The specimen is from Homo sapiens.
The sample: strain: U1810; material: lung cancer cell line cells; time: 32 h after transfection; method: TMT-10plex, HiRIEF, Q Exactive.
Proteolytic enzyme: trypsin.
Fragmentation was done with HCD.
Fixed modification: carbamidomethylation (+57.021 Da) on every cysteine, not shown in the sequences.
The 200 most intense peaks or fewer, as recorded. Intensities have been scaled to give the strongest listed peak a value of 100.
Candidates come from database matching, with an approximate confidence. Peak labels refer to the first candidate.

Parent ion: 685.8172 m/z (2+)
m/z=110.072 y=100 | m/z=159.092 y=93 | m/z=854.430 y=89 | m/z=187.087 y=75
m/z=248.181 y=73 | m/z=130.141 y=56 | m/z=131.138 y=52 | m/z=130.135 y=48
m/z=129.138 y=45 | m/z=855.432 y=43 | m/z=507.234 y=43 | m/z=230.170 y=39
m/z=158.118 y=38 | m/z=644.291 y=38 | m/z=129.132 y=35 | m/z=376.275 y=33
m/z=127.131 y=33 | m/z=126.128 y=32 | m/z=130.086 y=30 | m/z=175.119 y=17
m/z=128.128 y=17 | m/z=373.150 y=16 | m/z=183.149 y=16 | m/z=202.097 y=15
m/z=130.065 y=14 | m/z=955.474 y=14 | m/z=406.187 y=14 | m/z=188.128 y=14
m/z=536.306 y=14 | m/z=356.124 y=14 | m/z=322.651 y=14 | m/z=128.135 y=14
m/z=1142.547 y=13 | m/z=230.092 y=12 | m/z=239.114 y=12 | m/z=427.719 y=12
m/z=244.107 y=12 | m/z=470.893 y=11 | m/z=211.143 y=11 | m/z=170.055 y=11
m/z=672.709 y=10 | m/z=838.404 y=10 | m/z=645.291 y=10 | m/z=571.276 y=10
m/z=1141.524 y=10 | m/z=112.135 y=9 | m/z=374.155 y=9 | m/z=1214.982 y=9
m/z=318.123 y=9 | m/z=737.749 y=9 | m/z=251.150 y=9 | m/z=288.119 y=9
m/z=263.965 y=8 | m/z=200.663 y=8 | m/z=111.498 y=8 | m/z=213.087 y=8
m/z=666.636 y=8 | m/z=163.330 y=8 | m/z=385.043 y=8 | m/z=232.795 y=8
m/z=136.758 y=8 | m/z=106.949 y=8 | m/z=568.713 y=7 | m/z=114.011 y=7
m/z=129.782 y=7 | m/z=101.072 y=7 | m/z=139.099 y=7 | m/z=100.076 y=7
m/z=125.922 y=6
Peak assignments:
175.119,y1 +R
406.187,y3 +AC
507.234,y4 +T
644.291,y5 +H
322.651,y5^2
854.430,y7 +PL
427.719,y7^2
955.474,y8 +T
571.276,y10^2 +GE
230.092,b1 +(carb)-W
318.123,y2-17
202.097,a1
288.119,internal-GET
110.072,imm(H)
159.092,imm(W)
645.291,y5 isotope
855.432,y7 isotope
Potential peptides: {"(carb)-WGETPLHTACR": 0.99}
Calculated mass: 1369.6197 Da
Precursor error: +0.1 ppm
Matched intensity: 36%
Bonds covered: 7 of 10
Order not shown by the fragments: G2-E3, P5-L6, A9-C10